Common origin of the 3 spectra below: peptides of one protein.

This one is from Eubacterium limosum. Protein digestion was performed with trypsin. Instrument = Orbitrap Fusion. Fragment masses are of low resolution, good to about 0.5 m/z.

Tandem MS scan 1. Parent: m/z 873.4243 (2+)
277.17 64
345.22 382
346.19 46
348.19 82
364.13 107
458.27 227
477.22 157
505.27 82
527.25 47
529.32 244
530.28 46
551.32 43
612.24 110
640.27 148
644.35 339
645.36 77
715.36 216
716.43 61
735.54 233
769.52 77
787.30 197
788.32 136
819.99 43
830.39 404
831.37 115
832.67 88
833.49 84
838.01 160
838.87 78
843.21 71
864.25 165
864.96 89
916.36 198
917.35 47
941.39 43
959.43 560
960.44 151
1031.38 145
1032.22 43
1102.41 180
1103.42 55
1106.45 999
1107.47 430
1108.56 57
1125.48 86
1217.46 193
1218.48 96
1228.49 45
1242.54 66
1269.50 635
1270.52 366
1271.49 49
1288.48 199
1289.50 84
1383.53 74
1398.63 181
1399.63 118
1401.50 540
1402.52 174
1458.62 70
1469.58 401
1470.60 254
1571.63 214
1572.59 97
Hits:
1. YIAEYFEDADALGIR, probability 99%
Identified fragments: 277.17 is b2, 345.22 is y3, 348.19 is b3, 458.27 is y4, 477.22 is b4, 529.32 is y5, 530.28 is y5 isotope, 612.24 is a5, 640.27 is b5, 644.35 is y6, 645.36 is y6 isotope, 715.36 is y7, 716.43 is y7 isotope, 735.54 is y13++, 787.30 is b6, 830.39 is y8, 831.37 is y8 isotope, 864.25 is parent-H2O++, 916.36 is b7, 917.35 is b7 isotope, 941.39 is y9-H2O, 959.43 is y9, 960.44 is y9 isotope, 1031.38 is b8, 1032.22 is b8 isotope, 1102.41 is b9, 1103.42 is b9 isotope, 1106.45 is y10, 1107.47 is y10 isotope, 1217.46 is b10, 1218.48 is b10 isotope, 1269.50 is y11, 1270.52 is y11 isotope, 1288.48 is b11, 1289.50 is b11 isotope, 1383.53 is b12-H2O, 1398.63 is y12, 1399.63 is y12 isotope, 1401.50 is b12, 1402.52 is b12 isotope, 1458.62 is b13, 1469.58 is y13, 1470.60 is y13 isotope, 1571.63 is b14, 1572.59 is b14 isotope

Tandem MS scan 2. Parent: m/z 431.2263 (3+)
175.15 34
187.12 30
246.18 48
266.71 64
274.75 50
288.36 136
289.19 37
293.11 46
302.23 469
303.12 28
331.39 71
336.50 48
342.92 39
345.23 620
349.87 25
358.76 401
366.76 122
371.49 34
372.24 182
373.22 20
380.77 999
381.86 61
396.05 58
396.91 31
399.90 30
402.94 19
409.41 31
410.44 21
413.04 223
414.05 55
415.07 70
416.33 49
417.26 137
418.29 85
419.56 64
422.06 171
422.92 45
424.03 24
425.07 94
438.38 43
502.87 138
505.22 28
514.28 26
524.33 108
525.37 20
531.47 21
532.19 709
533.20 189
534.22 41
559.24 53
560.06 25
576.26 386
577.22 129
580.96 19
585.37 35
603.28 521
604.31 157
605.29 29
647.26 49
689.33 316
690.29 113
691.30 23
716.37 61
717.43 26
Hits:
1. NKDFALADEIR, probability 99%
Identified fragments: 175.15 is y1, 288.36 is y2 or b5++, 302.23 is y5++, 345.23 is b6++, 358.76 is y6++, 380.77 is b7++, 417.26 is y3, 502.87 is b9++, 505.22 is b4, 514.28 is y4-H2O, 532.19 is y4, 533.20 is y4 isotope, 576.26 is b5, 577.22 is b5 isotope, 603.28 is y5, 604.31 is y5 isotope, 689.33 is b6, 690.29 is b6 isotope, 716.37 is y6, 717.43 is y6 isotope

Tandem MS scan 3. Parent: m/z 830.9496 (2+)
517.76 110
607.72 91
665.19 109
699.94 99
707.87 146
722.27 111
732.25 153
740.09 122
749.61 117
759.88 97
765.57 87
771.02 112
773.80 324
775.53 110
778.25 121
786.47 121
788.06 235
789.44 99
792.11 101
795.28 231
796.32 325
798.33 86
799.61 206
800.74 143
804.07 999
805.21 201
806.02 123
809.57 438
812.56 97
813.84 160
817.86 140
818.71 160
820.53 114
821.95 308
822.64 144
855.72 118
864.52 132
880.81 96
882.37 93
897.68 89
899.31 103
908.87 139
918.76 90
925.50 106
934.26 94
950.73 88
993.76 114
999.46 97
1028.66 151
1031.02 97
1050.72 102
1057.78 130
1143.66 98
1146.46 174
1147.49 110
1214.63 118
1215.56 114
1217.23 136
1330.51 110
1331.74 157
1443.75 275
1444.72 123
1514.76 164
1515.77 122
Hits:
1. DFALADEIRDALLAK, probability 99%
Identified fragments: 699.94 is y13++, 773.80 is y14++, 786.47 is y7, 821.95 is parent-H2O++, 1028.66 is y9, 1143.66 is y10, 1146.46 is b10, 1147.49 is b10 isotope, 1214.63 is y11, 1215.56 is y11 isotope, 1330.51 is b12, 1443.75 is b13, 1444.72 is b13 isotope, 1514.76 is b14, 1515.77 is b14 isotope

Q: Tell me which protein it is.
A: Cysteine--tRNA ligase (cysS, A0AAC9QVI0).

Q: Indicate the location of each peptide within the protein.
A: YIAEYFEDADALGIR (91-105), NKDFALADEIR (433-443), DFALADEIRDALLAK (435-449).

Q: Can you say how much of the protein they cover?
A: 7% (32 of 465 residues).